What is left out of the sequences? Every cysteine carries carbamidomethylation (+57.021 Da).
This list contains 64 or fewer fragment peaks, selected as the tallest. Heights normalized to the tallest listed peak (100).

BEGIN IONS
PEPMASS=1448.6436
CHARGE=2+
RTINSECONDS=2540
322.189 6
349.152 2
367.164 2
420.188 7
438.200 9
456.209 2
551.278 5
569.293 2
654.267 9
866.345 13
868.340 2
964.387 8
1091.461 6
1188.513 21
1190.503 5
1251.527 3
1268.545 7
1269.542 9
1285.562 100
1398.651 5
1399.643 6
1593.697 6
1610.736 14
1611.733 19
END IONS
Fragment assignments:
322.19,y2
654.27,y5
866.35,y7
1091.46,y9
1188.51,y10
1285.56,y11
1398.65,y12
1610.74,y14
456.21,b5
569.29,b6
1611.73,b16
420.19,y3-NH3
367.16,b4-H2O
438.20,b5-H2O
551.28,b6-H2O
1268.55,b13-H2O
1269.54,b13-NH3
1593.70,b16-H2O
1399.64,y12 isotope
Possible sequences:
1. EGPTALQDSNSGEPDIPPPQPDCGDFR | highly likely, 90%
Theoretical neutral mass: 2895.2617 Da; Share of listed intensity explained: 93%; Cleavages seen: 10 of 26; Species: Homo sapiens

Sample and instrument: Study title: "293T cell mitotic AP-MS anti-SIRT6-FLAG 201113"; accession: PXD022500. Sample species: Homo sapiens. Conditions of this sample: strain: HEK293T; material: cells; treatment: paclitaxel (mitotic arrest); time: mitosis; medium: DMEM with 10% fetal bovine serum; extract: anti-FLAG immunoprecipitation, in-gel digest. Cleavage enzyme: trypsin. Data were collected with HCD fragmentation on Q Exactive HF.